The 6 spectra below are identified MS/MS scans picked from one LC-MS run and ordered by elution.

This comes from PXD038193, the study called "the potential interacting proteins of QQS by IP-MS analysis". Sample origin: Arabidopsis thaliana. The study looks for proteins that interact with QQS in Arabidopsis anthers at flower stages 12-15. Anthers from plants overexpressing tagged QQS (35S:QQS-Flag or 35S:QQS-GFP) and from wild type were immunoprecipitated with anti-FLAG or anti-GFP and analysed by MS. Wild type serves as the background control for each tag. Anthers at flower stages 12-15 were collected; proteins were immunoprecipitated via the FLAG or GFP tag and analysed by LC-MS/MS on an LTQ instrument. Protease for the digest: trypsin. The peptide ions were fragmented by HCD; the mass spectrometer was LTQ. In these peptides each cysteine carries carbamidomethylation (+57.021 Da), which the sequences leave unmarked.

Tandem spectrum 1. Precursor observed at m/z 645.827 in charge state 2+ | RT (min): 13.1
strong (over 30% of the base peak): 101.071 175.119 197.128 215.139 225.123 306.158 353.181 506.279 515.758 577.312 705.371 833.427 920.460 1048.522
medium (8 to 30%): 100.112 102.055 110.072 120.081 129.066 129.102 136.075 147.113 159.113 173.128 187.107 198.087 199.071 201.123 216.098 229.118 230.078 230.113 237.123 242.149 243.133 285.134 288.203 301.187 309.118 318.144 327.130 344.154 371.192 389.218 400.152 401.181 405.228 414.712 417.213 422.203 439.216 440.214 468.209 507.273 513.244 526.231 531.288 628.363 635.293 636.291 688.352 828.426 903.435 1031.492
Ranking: {"EIQSQQATVMR": "99%"}
Peaks accounted for: 175.12 = y1; 306.16 = y2; 405.23 = y3; 506.28 = y4; 577.31 = y5; 705.37 = y6; 833.43 = y7; 417.21 = y7++; 920.46 = y8; 1048.52 = y9; 243.13 = b2; 371.19 = b3; 688.35 = y6-NH3; 903.44 = y8-NH3; 1031.49 = y9-NH3; 515.76 = y9-H2O++; 225.12 = b2-H2O; 353.18 = b3-H2O; 440.21 = b4-H2O; 102.06 = a1; 215.14 = a2; 173.13 = TV-CO internal; 198.09 = QS-H2O internal; 201.12 = TV internal; 216.10 = QS internal; 242.15 = IQ internal; 344.15 = QSQ internal; 101.07 = Q immonium

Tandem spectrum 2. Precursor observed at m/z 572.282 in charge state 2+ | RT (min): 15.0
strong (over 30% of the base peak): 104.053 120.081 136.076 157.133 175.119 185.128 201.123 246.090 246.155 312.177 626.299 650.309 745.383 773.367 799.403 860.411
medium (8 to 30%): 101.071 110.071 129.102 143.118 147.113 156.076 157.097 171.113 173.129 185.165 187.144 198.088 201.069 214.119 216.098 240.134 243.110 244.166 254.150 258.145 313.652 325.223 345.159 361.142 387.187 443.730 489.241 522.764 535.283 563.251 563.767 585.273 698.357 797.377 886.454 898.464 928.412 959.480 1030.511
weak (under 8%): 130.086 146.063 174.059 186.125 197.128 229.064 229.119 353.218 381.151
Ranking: {"MNVTLSADHR": "99%"}
Peaks accounted for: 175.12 = y1; 312.18 = y2; 585.27 = y5; 698.36 = y6; 799.40 = y7; 246.09 = b2; 345.16 = b3; 229.06 = b2-NH3; 563.77 = precursor-NH3++; 387.19 = LSAD internal; 104.05 = M immonium; 110.07 = H immonium

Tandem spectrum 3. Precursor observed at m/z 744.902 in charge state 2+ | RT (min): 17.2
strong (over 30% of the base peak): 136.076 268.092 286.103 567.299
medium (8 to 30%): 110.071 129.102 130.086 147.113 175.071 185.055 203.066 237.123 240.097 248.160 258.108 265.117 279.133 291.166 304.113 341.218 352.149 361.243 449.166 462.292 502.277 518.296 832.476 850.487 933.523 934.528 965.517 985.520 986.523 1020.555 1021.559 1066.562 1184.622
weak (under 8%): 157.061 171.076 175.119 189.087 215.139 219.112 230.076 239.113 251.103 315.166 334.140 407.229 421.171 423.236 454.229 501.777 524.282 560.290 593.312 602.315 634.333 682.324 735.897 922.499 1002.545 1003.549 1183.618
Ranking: {"ALTHTGLIDPASHR": "90%"}
Peaks accounted for: 175.12 = y1; 567.30 = y5; 682.32 = y6; 965.52 = y9; 1066.56 = y10; 602.32 = y11++; 423.24 = b4; 524.28 = b5; 922.50 = b9; 593.31 = y11-H2O++; 735.90 = precursor-H2O++; 110.07 = H immonium

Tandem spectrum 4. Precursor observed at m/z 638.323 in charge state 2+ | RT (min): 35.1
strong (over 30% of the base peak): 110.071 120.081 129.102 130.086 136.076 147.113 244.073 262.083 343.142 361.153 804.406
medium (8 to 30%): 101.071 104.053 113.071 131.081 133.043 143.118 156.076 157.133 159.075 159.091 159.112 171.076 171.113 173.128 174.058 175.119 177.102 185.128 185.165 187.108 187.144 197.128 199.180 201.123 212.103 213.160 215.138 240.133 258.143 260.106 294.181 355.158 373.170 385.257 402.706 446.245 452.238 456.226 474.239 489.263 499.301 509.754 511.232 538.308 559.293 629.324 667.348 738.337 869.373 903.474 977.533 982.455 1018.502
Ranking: {"GTVDVHEMLFK": "99%"}
Peaks accounted for: 147.11 = y1; 294.18 = y2; 538.31 = y4; 667.35 = y5; 804.41 = y6; 402.71 = y6++; 903.47 = y7; 452.24 = y7++; 1018.50 = y8; 509.75 = y8++; 559.29 = y9++; 159.08 = b2; 258.14 = b3; 373.17 = b4; 738.34 = b7; 869.37 = b8; 982.46 = b9; 129.10 = y1-H2O; 130.09 = y1-NH3; 240.13 = b3-H2O; 355.16 = b4-H2O; 131.08 = a2; 629.32 = precursor-H2O++; 511.23 = HEML internal; 104.05 = M immonium; 110.07 = H immonium; 120.08 = F immonium

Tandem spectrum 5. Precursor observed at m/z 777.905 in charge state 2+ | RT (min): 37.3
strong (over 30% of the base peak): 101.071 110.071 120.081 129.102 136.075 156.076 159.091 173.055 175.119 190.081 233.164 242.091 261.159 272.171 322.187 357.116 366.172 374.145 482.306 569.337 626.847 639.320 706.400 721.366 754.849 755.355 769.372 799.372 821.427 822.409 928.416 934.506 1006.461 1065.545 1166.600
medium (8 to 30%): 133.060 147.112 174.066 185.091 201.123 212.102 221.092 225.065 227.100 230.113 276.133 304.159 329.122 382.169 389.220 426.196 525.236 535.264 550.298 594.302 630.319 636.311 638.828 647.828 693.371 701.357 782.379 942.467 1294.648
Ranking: {"IFQTMIDHSPLPR": "99%"}
Peaks accounted for: 175.12 = y1; 272.17 = y2; 482.31 = y4; 569.34 = y5; 706.40 = y6; 821.43 = y7; 934.51 = y8; 1065.55 = y9; 1166.60 = y10; 1294.65 = y11; 647.83 = y11++; 721.37 = y12++; 261.16 = b2; 389.22 = b3; 638.83 = y11-H2O++; 639.32 = y11-NH3++; 233.16 = a2; 101.07 = Q immonium; 110.07 = H immonium; 120.08 = F immonium

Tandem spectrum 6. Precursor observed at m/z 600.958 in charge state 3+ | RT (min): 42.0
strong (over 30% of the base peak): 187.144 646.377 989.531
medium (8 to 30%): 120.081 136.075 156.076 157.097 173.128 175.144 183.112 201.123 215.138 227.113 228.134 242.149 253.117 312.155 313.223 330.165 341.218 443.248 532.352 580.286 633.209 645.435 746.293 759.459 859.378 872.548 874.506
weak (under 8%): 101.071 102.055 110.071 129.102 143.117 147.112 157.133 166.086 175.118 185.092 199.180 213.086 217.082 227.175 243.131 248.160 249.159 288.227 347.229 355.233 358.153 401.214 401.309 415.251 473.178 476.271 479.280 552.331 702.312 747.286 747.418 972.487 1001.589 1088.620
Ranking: {"DPDQWSDPLAFKPER": "90%"}
Peaks accounted for: 175.12 = y1; 401.21 = y3; 747.42 = y6; 479.28 = y8++; 213.09 = b2; 185.09 = a2; 101.07 = Q immonium; 102.06 = E immonium; 120.08 = F immonium